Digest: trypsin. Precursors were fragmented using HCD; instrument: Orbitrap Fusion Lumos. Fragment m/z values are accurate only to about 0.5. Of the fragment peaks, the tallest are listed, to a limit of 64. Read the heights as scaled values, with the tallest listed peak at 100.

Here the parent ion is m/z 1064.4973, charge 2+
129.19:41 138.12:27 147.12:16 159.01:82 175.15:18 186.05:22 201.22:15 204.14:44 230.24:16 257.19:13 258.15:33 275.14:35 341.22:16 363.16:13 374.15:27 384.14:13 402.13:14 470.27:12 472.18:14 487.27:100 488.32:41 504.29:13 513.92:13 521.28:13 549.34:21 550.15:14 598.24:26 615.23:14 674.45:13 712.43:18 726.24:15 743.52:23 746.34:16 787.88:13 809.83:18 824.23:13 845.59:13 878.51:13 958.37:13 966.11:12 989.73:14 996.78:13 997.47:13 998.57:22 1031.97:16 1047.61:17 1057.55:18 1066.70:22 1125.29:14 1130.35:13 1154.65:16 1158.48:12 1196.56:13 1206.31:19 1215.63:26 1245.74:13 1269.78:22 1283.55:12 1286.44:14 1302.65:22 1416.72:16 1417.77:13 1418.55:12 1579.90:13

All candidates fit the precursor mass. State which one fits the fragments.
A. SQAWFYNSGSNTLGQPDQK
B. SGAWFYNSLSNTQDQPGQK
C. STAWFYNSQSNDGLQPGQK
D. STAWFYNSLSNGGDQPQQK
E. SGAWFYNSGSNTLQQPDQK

E fits best. Totals of matched b and y ions: 4 for A, 9 for B, 3 for C, 3 for D and 14 for E.

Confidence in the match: very likely
Annotation:
* 129.19 = y1-H2O
* 147.12 = y1
* 159.01 = imm. W
* 257.19 = y2-H2O
* 258.15 = y2-NH3
* 275.14 = y2
* 374.15 = a4
* 384.14 = b4-H2O
* 402.13 = b4
* 470.27 = y4-NH3
* 487.27 = y4
* 488.32 = y4 iso1
* 521.28 = a5
* 549.34 = b5
* 598.24 = y5-NH3
* 615.23 = y5
* 712.43 = b6
* 743.52 = y6
* 1057.55 = b10
* 1158.48 = y10
* 1215.63 = y11
* 1302.65 = y12
* 1416.72 = y13
* 1417.77 = y13 iso1
* 1579.90 = y14